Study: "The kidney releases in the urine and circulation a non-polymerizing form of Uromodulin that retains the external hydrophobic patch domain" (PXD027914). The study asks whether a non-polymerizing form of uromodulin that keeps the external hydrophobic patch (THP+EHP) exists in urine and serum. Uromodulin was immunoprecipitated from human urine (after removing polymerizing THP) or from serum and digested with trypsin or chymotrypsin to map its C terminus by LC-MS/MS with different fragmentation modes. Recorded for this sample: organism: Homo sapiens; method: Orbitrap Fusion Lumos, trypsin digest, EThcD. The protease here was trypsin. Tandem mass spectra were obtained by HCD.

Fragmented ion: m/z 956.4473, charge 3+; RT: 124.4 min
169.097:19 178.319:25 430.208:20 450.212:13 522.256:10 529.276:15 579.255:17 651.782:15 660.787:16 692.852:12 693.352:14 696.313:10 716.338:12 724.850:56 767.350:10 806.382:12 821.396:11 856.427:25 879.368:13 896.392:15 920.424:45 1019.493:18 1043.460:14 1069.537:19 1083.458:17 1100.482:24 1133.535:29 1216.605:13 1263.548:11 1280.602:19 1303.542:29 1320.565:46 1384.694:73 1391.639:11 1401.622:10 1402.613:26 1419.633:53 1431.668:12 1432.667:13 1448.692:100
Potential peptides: {"QMLDHAAEFGYGVPAFNVNNLEQM(+15.99)R": "99%"}
Modified residues: oxidation on M24 | Elemental formula: C125H187N35O39S2 | Monoisotopic mass: 2866.3167 Da | Matched intensity: 95% | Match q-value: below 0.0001 | Order not fixed by the main ion series: Q1-A6, P14-A15, N20-L21, Q23-R25
Peak assignments: 169.097 = int(PA) | 430.208 = int(PAFN) | 450.212 = y3 | 529.276 = int(PAFNV) | 579.255 = y4 | 651.782 = b12-H2O 2+ | 660.787 = b12 2+ | 692.852 = y12-CH4SO 2+ | 693.352 = y12-CH4SO 2+ M+1 | 696.313 = b6 | 716.338 = y12-NH3 2+ | 724.850 = y12 2+ | 767.350 = b7 | 806.382 = y6 | 856.427 = y7-CH4SO | 879.368 = b8-NH3 | 896.392 = b8 | 920.424 = y7 | 1019.493 = y8 | 1043.460 = b9 | 1069.537 = y9-CH4SO | 1083.458 = b10-NH3 | 1100.482 = b10 | 1133.535 = y9 | 1216.605 = y10-CH4SO | 1263.548 = b11 | 1280.602 = y10 | 1303.542 = b12-NH3 | 1320.565 = b12 | 1384.694 = y12-CH4SO | 1391.639 = a13 | 1401.622 = b13-H2O | 1402.613 = b13-NH3 | 1419.633 = b13 | 1431.668 = y12-NH3 | 1432.667 = y12-NH3 M+1 | 1448.692 = y12